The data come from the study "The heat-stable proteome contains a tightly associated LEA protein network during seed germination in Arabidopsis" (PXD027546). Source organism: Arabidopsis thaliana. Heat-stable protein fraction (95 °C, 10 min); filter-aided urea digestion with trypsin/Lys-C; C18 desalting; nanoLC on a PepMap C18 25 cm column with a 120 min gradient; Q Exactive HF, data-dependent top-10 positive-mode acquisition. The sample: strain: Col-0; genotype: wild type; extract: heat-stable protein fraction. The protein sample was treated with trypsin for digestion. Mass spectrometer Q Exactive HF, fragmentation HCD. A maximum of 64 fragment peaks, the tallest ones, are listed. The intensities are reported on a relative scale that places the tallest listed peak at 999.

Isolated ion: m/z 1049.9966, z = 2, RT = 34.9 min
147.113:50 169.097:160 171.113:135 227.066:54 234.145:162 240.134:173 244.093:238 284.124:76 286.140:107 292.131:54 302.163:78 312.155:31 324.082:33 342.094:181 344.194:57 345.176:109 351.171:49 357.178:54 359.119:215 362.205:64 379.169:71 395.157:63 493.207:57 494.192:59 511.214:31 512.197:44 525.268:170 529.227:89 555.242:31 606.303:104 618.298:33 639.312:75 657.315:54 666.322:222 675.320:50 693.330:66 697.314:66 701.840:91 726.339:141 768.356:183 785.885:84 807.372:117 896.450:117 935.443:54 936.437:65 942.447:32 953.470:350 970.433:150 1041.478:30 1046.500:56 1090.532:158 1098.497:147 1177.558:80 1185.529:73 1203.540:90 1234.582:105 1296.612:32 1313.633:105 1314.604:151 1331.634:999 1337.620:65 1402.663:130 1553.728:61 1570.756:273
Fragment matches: 147.113 y1, 234.145 y2, 362.205 y3, 525.268 y4, 639.312 y5, 726.339 y6, 896.450 y8, 953.470 y9, 1090.532 y10, 1177.558 y11, 1234.582 y12, 1331.634 y13, 666.322 y13²⁺, 1402.663 y14, 701.840 y14²⁺, 1570.756 y16, 785.885 y16²⁺, 171.113 b2, 286.140 b3, 529.227 b5, 697.314 b7, 768.356 b8, 1203.540 b13, 344.194 y3-H2O, 345.176 y3-NH3, 936.437 y9-NH3, 1313.633 y13-H2O, 1314.604 y13-NH3, 657.315 y13-H2O²⁺, 693.330 y14-NH3²⁺, 1553.728 y16-NH3, 511.214 b5-H2O, 512.197 b5-NH3, 1185.529 b13-H2O, 1041.478 prec-NH3²⁺, 169.097 int(PA), 240.134 int(PAA), 244.093 int(DQ), 284.124 int(DPA), 292.131 int(YQ), 357.178 int(LDQ), 359.119 int(DQD), 493.207 int(SNYQ)
Likeliest peptide: GLDQDPAAPGSHGGLSNYQSK, 0.99
Modified residues: none
Elemental formula: C88H135N27O33
Cleavages seen: 16 of 20
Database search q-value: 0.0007
Order not shown by the fragments: G1-L2, Q4-D5, P6-A7, G14-L15